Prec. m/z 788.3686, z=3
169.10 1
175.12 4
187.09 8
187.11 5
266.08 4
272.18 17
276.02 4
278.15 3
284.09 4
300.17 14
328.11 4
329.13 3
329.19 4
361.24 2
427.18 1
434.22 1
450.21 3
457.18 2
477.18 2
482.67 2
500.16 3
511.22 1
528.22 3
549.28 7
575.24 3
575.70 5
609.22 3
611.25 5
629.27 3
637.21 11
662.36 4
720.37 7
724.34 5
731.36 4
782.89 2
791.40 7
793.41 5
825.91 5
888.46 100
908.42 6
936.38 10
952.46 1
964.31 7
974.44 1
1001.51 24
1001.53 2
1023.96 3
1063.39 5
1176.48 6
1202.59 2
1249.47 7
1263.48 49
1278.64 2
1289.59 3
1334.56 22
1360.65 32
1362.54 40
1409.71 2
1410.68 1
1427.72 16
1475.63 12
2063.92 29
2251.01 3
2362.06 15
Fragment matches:
| m/z | ion |
|---|---|
| 888.46 | y(8) |
| 1263.48 | b(10) |
| 1362.54 | b(11) |
| 2063.92 | y(18) |
| 1334.56 | a(11) |
| 272.18 | a(2) |
| 1427.72 | y(13) |
| 300.17 | b(2) |
| 1475.63 | b(12) |
| 936.38 | b(7) |
| 720.37 | y(6) |
| 791.40 | y(7) |
| 328.11 | int(PDD) |
| 528.22 | int(PAC[Carbamidomethyl]QA) |
| 329.13 | int(PAC[Carbamidomethyl]) |
| 1023.96 | y(18)-NH3++ |
| 500.16 | int(C[Carbamidomethyl]DSH) |
| 629.27 | int(PAC[Carbamidomethyl]QAT) |
| 1409.71 | y(13)-H2O |
| 457.18 | int(PAC[Carbamidomethyl]Q) |
| 782.89 | y(14)++ |
| 477.18 | int(DSHH) |
| 361.24 | y(3) |
| 427.18 | int(PDDV) |
| 169.10 | int(PA) |
Assignment: LWC[Carbamidomethyl]DSHHPDDVLPAC[Carbamidomethyl]QATLK, very strong
Molecular formula: C102H155N29O32S2
Explained intensity: 62%
Source protein: NADP-dependent oxidoreductase domain-containing protein (NEMVEDRAFT_v1g190239, A7SIT3)
Residues: 82-101
Protein's organism: Nematostella vectensis
Precursor neutral mass: 2362.084 Da
Order not shown by the fragments: L1-W2, C3-H6, P8-D10, C15-A17, T18-K20

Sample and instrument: Species sampled: Nematostella vectensis. The peptides result from digestion with trypsin. Instrument used: Q Exactive. Fragment m/z values are singly charged equivalents where a charge could be assigned, and as recorded otherwise.